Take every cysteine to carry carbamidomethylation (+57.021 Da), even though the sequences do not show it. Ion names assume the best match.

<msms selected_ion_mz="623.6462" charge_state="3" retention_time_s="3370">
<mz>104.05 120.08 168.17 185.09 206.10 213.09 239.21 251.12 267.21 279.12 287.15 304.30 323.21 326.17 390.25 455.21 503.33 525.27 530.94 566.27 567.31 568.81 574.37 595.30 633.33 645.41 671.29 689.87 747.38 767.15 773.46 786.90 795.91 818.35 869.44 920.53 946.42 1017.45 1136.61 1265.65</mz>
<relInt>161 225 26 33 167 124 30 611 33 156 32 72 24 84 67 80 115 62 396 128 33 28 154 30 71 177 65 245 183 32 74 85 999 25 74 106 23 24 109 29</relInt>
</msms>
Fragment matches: [(104.05, "imm(M)"), (120.08, "imm(F)"), (185.09, "internal PD-CO"), (213.09, "internal PD"), (251.12, "a2"), (279.12, "b2"), (323.21, "y6 2+"), (326.17, "internal PDL"), (390.25, "y3"), (455.21, "internal PDLE"), (503.33, "y4"), (530.94, "y14 3+"), (568.81, "y10 2+"), (574.37, "y5"), (633.33, "y11 2+"), (645.41, "y6"), (671.29, "internal PDLESE"), (689.87, "y12 2+"), (747.38, "y13 2+"), (773.46, "y7"), (786.90, "y14-H2O 2+"), (795.91, "y14 2+"), (869.44, "y15 2+"), (920.53, "y8"), (1136.61, "y10"), (1265.65, "y11")]
Possible sequences:
1. MFPDLESEFQAAISRK (prob. 0.99)
Modified residues: none
Molecular formula: C83H129N21O26S
Calculated mass: 1867.9138 Da
Error: +1.6 ppm
Intensity explained: 86%
Bonds covered: 12 of 15
Precursor neutral mass: 1867.917 Da

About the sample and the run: Biological source: Homo sapiens. Sample conditions: strain: U2OS; material: cells; method: Q Exactive HF; fraction: F5. The digesting enzyme was trypsin. These are HCD spectra.